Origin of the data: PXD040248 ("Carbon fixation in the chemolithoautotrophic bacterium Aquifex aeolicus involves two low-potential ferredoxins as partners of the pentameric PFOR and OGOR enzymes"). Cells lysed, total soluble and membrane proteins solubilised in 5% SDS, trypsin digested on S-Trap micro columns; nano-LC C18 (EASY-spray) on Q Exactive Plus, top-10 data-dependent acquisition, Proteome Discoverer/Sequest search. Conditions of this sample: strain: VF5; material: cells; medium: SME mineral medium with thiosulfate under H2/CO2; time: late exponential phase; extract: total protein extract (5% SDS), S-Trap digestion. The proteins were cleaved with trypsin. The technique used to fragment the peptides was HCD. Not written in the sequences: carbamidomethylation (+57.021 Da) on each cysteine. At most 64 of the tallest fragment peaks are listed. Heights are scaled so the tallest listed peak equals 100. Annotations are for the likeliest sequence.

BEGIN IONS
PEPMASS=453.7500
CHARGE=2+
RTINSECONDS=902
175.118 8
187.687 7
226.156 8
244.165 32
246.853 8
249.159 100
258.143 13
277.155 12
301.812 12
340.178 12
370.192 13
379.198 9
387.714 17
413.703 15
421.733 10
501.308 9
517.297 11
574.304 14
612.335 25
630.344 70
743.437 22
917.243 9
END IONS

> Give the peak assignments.
226.156 is y2-18 | 244.165 is y2 | 249.159 is a2 | 258.143 is int(EK) | 277.155 is b2 | 501.308 is y4 | 612.335 is y5-18 | 630.344 is y5 | 743.437 is y6

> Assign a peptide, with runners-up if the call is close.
{"YIEEKPK": "secure, 98%"}